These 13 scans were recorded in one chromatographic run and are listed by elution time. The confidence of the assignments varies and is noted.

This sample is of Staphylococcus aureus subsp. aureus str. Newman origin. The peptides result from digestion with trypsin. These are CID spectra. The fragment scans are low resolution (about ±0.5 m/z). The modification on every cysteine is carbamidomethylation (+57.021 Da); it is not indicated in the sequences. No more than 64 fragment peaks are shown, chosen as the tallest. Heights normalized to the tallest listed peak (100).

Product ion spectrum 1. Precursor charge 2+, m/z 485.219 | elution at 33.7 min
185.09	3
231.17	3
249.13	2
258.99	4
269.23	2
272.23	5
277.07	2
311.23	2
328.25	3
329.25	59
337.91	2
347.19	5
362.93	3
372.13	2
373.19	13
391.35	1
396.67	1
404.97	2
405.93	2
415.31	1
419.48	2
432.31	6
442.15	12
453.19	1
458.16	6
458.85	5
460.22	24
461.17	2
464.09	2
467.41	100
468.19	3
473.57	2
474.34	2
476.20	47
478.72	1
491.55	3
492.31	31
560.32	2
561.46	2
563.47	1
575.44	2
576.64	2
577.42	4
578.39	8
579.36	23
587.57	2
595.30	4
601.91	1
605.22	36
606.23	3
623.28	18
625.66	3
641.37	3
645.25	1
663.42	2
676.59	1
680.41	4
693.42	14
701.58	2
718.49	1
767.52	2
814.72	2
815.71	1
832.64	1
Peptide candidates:
1. EFNSYGSR[+10.0083] | 99%
Matched intensity: 50%
Taxon: Staphylococcus aureus
Neutral mass: 968.423 Da
Order taken from the database: E1-F2
Peak assignments:
m/z 185.09: y1
m/z 249.13: a2
m/z 272.23: y2
m/z 329.25: y3
m/z 347.19: y6^2
m/z 373.19: b3-H2O
m/z 460.22: b4-H2O
m/z 476.20: parent-H2O^2
m/z 492.31: y4
m/z 561.46: y5-H2O
m/z 579.36: y5
m/z 623.28: b5-H2O
m/z 641.37: b5
m/z 680.41: b6-H2O
m/z 693.42: y6

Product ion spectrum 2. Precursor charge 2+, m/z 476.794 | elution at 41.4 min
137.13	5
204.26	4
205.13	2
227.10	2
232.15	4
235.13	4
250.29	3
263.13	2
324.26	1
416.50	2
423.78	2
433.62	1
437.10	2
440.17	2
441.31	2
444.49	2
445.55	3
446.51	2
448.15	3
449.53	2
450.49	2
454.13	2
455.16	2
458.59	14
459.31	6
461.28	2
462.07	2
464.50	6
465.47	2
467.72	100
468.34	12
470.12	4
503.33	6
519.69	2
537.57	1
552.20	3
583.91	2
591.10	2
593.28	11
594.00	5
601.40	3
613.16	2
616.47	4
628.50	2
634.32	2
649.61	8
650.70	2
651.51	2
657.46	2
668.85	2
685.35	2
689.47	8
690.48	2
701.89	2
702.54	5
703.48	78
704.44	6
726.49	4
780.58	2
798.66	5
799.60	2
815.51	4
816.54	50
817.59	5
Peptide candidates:
1. K[+8.0142]ISLSNFK[+8.0142] | 99%
Matched intensity: 60%
Taxon: Staphylococcus aureus
Neutral mass: 951.573 Da
Order taken from the database: S5-N6, F7-K8
Peak assignments:
m/z 137.13: y1-H2O
m/z 250.29: b2
m/z 450.49: b4
m/z 467.72: parent-H2O^2
m/z 503.33: y4
m/z 616.47: y5
m/z 651.51: b6
m/z 703.48: y6
m/z 704.44: y6 iso1
m/z 816.54: y7
m/z 817.59: y7 iso1

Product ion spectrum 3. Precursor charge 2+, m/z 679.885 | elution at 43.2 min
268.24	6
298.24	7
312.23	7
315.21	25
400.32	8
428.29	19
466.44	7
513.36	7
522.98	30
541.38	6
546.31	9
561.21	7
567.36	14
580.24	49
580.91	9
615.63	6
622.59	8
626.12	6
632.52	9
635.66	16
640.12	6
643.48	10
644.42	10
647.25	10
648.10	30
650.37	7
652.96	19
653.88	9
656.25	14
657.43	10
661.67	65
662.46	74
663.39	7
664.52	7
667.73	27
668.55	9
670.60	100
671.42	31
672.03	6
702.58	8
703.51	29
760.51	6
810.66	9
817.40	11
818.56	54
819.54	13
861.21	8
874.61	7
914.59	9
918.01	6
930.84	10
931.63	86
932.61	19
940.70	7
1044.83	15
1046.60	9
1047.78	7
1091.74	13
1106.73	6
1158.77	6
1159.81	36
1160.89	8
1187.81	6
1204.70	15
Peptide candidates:
1. AQDIIDK[+8.0142]NNALK[+8.0142] | 99%
Matched intensity: 54%
Taxon: Staphylococcus aureus
Neutral mass: 1357.755 Da
Order taken from the database: A1-Q2, N8-A10
Peak assignments:
m/z 268.24: y2
m/z 298.24: b3-NH3
m/z 315.21: b3
m/z 400.32: a4
m/z 428.29: b4
m/z 466.44: y8^2
m/z 513.36: a5
m/z 522.98: y9^2
m/z 541.38: b5
m/z 546.31: b10^2
m/z 567.36: y5
m/z 580.24: y10^2
m/z 656.25: b6
m/z 670.60: parent-H2O^2
m/z 703.51: y6
m/z 818.56: y7
m/z 819.54: y7 iso1
m/z 914.59: y8-NH3
m/z 931.63: y8
m/z 932.61: y8 iso1
m/z 1044.83: y9
m/z 1091.74: b10
m/z 1159.81: y10
m/z 1160.89: y10 iso1
m/z 1187.81: b11-NH3
m/z 1204.70: b11

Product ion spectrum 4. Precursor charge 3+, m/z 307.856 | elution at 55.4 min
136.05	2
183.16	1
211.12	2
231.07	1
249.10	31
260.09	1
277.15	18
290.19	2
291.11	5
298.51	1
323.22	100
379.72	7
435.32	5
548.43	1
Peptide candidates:
1. YLPLLHR[+10.0083] | 99%
Matched intensity: 91%
Taxon: Staphylococcus aureus
Neutral mass: 920.546 Da
Order taken from the database: L5-R7
Peak assignments:
m/z 249.10: a2
m/z 277.15: b2
m/z 323.22: y5^2
m/z 379.72: y6^2
m/z 435.32: y3
m/z 548.43: y4

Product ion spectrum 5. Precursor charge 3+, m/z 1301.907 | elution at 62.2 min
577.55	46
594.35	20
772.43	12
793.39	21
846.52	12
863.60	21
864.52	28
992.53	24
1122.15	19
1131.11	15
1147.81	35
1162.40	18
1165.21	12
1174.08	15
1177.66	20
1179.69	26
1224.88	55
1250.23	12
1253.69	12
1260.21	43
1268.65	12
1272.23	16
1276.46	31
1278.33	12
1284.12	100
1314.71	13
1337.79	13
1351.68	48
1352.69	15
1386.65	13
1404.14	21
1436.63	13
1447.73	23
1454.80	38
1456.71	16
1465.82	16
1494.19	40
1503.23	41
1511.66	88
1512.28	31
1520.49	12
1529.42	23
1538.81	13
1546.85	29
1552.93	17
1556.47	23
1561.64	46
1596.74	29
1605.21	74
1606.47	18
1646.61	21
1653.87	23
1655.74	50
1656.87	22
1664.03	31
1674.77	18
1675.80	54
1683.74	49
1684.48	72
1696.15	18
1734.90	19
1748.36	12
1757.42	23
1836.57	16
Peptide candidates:
1. SGSTGFGTSVN[+0.9840]TSSNATSKDESFTSNSSNAQATDSVSER | 40%
2. SGSTGFGTSVNTSSNATSKDESFTSNSSNAQATDSVSER via the M+1 peak | 40%
3. SGSTGFGTSVNTSSN[+0.9840]ATSKDESFTSNSSNAQATDSVSER | 10%
Neutral mass: 3902.699 Da
Peak assignments (top candidate):
m/z 577.55: y5
m/z 594.35: b7
m/z 793.39: y7
m/z 846.52: y8-H2O
m/z 863.60: b10-H2O
m/z 864.52: y8
m/z 992.53: y9
m/z 1165.21: y22-H2O^2
m/z 1174.08: y22^2
m/z 1177.66: y11
m/z 1224.88: y23^2
m/z 1253.69: b14-H2O
m/z 1260.21: y24^2
m/z 1351.68: y13
m/z 1352.69: y13 iso1
m/z 1404.14: y27^2
m/z 1447.73: y14-H2O or b30-H2O^2
m/z 1454.80: y28^2
m/z 1456.71: b16 or b30^2
m/z 1465.82: y14
m/z 1512.28: y29^2
m/z 1552.93: y15 or y30-H2O^2
m/z 1556.47: b32^2
m/z 1561.64: y30^2
m/z 1605.21: y31^2
m/z 1653.87: y16
m/z 1655.74: y32^2
m/z 1664.03: b34^2
m/z 1684.48: y33^2
m/z 1748.36: b36-H2O^2
m/z 1757.42: b36^2

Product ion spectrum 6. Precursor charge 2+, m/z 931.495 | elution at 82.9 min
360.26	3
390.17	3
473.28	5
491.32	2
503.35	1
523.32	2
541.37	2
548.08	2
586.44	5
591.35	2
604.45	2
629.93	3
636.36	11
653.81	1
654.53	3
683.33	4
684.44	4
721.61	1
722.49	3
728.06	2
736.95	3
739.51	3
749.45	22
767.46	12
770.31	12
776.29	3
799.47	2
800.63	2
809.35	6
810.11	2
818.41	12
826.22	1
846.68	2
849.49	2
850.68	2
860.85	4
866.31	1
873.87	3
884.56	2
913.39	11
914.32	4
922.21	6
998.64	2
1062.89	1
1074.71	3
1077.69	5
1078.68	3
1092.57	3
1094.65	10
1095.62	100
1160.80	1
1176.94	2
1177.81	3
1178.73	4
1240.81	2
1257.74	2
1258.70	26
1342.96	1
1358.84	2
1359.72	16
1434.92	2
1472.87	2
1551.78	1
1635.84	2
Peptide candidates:
1. LIYLTYPNNPTGSTATK[+8.0142] | 99%
Matched intensity: 65%
Taxon: Staphylococcus aureus
Neutral mass: 1860.975 Da
Order taken from the database: P10-K17
Peak assignments:
m/z 390.17: b3
m/z 503.35: b4
m/z 586.44: b5-H2O
m/z 604.45: b5
m/z 629.93: y12^2
m/z 736.95: y14^2
m/z 739.51: a6
m/z 749.45: b6-H2O
m/z 767.46: b6
m/z 770.31: y8
m/z 818.41: y15^2
m/z 884.56: y9
m/z 998.64: y10
m/z 1074.71: b9-H2O
m/z 1077.69: y11-H2O
m/z 1078.68: y11-H2O iso1
m/z 1092.57: b9
m/z 1095.62: y11
m/z 1258.70: y12
m/z 1359.72: y13
m/z 1472.87: y14
m/z 1635.84: y15

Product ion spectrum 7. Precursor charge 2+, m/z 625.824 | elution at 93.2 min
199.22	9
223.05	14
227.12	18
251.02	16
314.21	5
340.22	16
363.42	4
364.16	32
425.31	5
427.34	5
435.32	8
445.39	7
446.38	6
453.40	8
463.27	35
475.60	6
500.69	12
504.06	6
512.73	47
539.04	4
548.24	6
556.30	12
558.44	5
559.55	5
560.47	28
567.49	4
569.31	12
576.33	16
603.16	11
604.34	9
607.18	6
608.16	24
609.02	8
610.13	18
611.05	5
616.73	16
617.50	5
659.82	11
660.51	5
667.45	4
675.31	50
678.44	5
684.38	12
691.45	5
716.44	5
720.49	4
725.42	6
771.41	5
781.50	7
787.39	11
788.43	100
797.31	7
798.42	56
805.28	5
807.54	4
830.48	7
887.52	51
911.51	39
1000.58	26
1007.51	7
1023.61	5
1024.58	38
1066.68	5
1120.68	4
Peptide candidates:
1. SYLVIDNFNR[+10.0083] | 99%
Matched intensity: 47%
Taxon: Staphylococcus aureus
Neutral mass: 1249.633 Da
Order taken from the database: S1-Y2, F8-R10
Peak assignments:
m/z 223.05: a2
m/z 251.02: b2
m/z 364.16: b3
m/z 435.32: a4
m/z 445.39: b4-H2O
m/z 463.27: b4
m/z 500.69: y8^2
m/z 558.44: b5-H2O
m/z 560.47: y4
m/z 576.33: b5
m/z 616.73: parent-H2O^2
m/z 675.31: y5
m/z 691.45: b6
m/z 771.41: y6-NH3
m/z 787.39: b7-H2O
m/z 788.43: y6
m/z 805.28: b7
m/z 887.52: y7
m/z 1000.58: y8

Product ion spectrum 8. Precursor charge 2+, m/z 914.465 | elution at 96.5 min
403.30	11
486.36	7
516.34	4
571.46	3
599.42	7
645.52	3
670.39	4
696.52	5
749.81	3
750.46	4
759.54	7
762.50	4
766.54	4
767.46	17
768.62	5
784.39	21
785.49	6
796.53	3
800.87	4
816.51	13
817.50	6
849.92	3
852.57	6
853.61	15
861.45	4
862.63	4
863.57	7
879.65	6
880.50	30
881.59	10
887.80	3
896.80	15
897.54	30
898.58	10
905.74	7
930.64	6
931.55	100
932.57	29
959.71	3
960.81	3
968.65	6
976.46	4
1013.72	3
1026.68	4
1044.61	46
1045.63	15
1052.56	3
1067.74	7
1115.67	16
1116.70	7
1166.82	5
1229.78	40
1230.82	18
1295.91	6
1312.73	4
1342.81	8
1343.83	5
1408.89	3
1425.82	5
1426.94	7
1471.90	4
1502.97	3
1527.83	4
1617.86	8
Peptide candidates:
1. LNEEIDAINGNEITFK[+8.0142] | 99%
Matched intensity: 38%
Taxon: Staphylococcus aureus
Neutral mass: 1826.915 Da
Order taken from the database: L1-E3, D6-A7, T14-K16
Peak assignments:
m/z 403.30: y3
m/z 486.36: b4
m/z 516.34: y4
m/z 571.46: a5
m/z 599.42: b5
m/z 645.52: y5
m/z 696.52: b6-H2O
m/z 759.54: y6
m/z 767.46: b7-H2O
m/z 768.62: b7-H2O iso1
m/z 785.49: b7
m/z 816.51: y7
m/z 817.50: y7 iso1
m/z 880.50: b8-H2O
m/z 881.59: b8-H2O iso1
m/z 898.58: b8
m/z 905.74: parent-H2O^2
m/z 930.64: y8
m/z 1026.68: y9-NH3
m/z 1052.56: b10-NH3
m/z 1229.78: y11
m/z 1230.82: y11 iso1
m/z 1312.73: b12
m/z 1342.81: y12
m/z 1343.83: y12 iso1
m/z 1408.89: b13-NH3
m/z 1425.82: b13
m/z 1471.90: y13

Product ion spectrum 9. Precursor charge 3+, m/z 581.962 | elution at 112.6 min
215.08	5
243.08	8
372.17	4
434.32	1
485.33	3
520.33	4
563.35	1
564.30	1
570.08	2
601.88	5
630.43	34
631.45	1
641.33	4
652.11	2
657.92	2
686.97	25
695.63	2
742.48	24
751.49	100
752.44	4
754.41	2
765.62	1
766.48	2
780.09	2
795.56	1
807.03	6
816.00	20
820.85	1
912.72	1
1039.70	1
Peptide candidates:
1. LEELGYGDLISHFDK[+8.0142] | 99%
Matched intensity: 90%
Taxon: Staphylococcus aureus
Neutral mass: 1742.864 Da
Order taken from the database: G7-L9, S11-K15
Peak assignments:
m/z 215.08: a2
m/z 243.08: b2
m/z 372.17: b3
m/z 485.33: b4
m/z 520.33: y9^2
m/z 601.88: y10^2
m/z 630.43: y11^2
m/z 641.33: y5
m/z 686.97: y12^2
m/z 742.48: y13-H2O^2
m/z 751.49: y13^2
m/z 754.41: y6
m/z 807.03: y14-H2O^2
m/z 816.00: y14^2

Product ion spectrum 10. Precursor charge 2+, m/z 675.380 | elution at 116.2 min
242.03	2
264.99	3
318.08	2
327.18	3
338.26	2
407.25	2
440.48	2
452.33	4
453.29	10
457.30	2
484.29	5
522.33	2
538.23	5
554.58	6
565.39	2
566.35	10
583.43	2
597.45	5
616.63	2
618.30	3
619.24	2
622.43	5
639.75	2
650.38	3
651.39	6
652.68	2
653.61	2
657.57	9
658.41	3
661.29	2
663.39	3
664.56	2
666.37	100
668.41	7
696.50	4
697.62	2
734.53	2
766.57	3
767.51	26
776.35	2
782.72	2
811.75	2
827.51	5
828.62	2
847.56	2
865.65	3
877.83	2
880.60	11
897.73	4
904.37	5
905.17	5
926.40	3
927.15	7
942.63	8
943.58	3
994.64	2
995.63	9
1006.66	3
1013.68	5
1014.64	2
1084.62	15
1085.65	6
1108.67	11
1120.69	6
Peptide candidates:
1. QLLDIVNNLDGK[+8.0142] | 99%
Matched intensity: 57%
Taxon: Staphylococcus aureus
Neutral mass: 1348.745 Da
Order taken from the database: Q1-L2, D10-K12
Peak assignments:
m/z 327.18: y3
m/z 338.26: b3-NH3
m/z 440.48: y4
m/z 452.33: b4-H2O
m/z 453.29: b4-NH3
m/z 565.39: b5-H2O
m/z 566.35: b5-NH3
m/z 650.38: y6-H2O
m/z 651.39: y6-NH3
m/z 666.37: parent-H2O^2
m/z 668.41: y6
m/z 767.51: y7
m/z 880.60: y8
m/z 995.63: y9
m/z 1006.66: b9-NH3
m/z 1108.67: y10
m/z 1120.69: b10-H2O

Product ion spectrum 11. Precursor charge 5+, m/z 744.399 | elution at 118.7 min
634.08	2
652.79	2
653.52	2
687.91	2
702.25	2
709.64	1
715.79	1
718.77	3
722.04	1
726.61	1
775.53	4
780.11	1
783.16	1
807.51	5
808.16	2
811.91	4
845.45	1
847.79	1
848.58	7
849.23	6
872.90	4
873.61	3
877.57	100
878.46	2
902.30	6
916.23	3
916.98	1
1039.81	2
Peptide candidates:
1. LVDFQQQIVDHIQPVK[+8.0142]QEFIPAER[+10.0083]DEALVER[+10.0083] | 35%
Neutral mass: 3716.959 Da
Peak assignments:
m/z 652.79: y11^2
m/z 877.57: y22-H2O^3 or y22-NH3^3

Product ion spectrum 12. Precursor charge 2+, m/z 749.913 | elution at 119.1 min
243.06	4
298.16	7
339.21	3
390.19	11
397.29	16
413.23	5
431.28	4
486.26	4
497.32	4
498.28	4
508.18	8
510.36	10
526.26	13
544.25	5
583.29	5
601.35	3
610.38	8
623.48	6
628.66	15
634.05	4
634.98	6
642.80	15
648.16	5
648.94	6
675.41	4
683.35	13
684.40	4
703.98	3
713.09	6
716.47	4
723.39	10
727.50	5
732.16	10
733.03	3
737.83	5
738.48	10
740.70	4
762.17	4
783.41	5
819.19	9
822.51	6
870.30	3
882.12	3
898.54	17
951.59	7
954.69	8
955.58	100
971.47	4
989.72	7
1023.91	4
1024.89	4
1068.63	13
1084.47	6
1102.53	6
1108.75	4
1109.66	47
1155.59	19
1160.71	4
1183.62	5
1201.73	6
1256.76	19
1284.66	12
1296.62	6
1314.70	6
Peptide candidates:
1. TLESIGCDLLVIR[+10.0083] | 99%
Matched intensity: 51%
Taxon: Staphylococcus aureus
Neutral mass: 1497.811 Da
Order taken from the database: T1-L2
Peak assignments:
m/z 298.16: y2
m/z 397.29: y3
m/z 413.23: b4-H2O
m/z 431.28: b4
m/z 510.36: y4
m/z 526.26: b5-H2O
m/z 544.25: b5
m/z 583.29: b6-H2O
m/z 601.35: b6
m/z 623.48: y5
m/z 642.80: y11^2
m/z 738.48: y6
m/z 898.54: y7
m/z 955.58: y8
m/z 971.47: b9-H2O
m/z 1068.63: y9
m/z 1084.47: b10-H2O
m/z 1102.53: b10
m/z 1155.59: y10
m/z 1183.62: b11-H2O
m/z 1201.73: b11
m/z 1284.66: y11
m/z 1296.62: b12-H2O
m/z 1314.70: b12

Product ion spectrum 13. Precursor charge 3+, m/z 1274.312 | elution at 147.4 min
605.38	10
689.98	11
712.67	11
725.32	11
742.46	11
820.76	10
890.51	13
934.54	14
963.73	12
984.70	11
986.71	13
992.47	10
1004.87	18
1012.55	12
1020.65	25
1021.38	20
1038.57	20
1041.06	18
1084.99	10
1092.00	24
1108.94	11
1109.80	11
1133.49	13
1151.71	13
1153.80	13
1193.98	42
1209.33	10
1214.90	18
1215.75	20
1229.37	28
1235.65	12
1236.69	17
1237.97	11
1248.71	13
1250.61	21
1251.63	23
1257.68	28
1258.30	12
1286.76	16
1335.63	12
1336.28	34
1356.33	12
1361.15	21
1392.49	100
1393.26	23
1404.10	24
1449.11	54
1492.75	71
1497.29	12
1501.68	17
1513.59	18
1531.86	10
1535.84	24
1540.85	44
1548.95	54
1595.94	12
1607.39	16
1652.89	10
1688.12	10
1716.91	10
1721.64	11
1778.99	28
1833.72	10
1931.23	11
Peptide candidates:
1. EK[+8.0142]DDNDLSILVGGAGFTGVEFLGELTDR[+10.0083]IPELCSK[+8.0142] | 99%
Matched intensity: 51%
Taxon: Staphylococcus aureus
Neutral mass: 3819.914 Da
Order taken from the database: E1-D6, L7-S8, A14-G15, V19-L22, G23-L25, T26-D27, R28-I29, P30-K35
Peak assignments:
m/z 725.32: b6
m/z 1012.55: y17^2
m/z 1020.65: y8
m/z 1038.57: b9
m/z 1041.06: y18^2
m/z 1092.00: y19^2
m/z 1151.71: b10
m/z 1193.98: y21^2 or b33^3
m/z 1229.37: y22^2
m/z 1236.69: y10
m/z 1248.71: y23-H2O^2
m/z 1250.61: b11
m/z 1257.68: y23^2
m/z 1335.63: y25^2
m/z 1392.49: y26^2
m/z 1449.11: y27^2
m/z 1492.75: b15
m/z 1531.86: b29-H2O^2
m/z 1535.84: y13
m/z 1540.85: b29^2
m/z 1548.95: y29^2